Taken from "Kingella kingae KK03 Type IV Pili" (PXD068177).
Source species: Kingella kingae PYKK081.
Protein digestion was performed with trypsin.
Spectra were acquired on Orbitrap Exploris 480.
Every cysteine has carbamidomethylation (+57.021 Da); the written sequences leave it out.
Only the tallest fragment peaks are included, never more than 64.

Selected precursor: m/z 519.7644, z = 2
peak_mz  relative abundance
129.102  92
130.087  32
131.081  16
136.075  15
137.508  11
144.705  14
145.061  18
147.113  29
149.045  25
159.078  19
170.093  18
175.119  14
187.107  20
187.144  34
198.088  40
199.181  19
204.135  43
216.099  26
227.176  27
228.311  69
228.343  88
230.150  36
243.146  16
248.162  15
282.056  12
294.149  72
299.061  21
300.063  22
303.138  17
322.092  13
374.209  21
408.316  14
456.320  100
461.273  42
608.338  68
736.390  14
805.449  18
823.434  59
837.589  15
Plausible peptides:
  GSASQFGSLGK (99%)
Mods: none | Elemental formula: C44H71N13O16 | Calculated mass: 1037.5142 Da | Matched intensity: 38% | Cleavages seen: 6 of 10 | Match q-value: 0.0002 | Protein match: Heme-repressible hemoglobin-binding protein (hgpA, A0AAX2J340) | Taxon: Kingella kingae | Observed mass: 1037.514 Da | Residues the ladder does not order: G1-S2, S4-Q5, G7-L9
Peaks accounted for: y1-H2O (129.102), y6 (608.338), y8 (823.434), y2 (204.135), y5 (461.273), b3-H2O (198.088), y1-NH3 (130.087), y1 (147.113), b3 (216.099), y2-NH3 (187.107), b2 (145.061)